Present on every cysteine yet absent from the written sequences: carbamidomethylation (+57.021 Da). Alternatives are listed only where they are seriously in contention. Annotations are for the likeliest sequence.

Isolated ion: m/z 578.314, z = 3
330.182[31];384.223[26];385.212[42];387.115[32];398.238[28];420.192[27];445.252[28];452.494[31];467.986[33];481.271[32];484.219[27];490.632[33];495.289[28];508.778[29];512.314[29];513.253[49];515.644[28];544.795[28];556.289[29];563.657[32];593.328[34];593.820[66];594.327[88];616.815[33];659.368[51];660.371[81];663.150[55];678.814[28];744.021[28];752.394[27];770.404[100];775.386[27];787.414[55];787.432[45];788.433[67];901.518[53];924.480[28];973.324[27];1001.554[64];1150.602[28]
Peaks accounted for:
* 659.368 = y7
* 330.182 = y7^2+
* 787.432 = y8 +Q
* 1001.554 = y10 +TL
* 544.795 = y11^2+ +S
* 593.328 = y12^2+ +P
* 770.404 = y8-NH3
* 385.212 = y8-H2O^2+
ID: VTLSFPSTLQTGTGT(-18.01)LK 0.15; alternatively VTLSFPSTLQTGT(-18.01)GTLK 0.15; alternatively VTLSFPSTLQT(-18.01)GTGTLK 0.10
Neutral mass: 1731.920 Da

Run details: Experimental condition: organism: Macaca fascicularis; material: sperm. The digest was prepared with trypsin. Measurements were performed with timsTOF Pro as the instrument.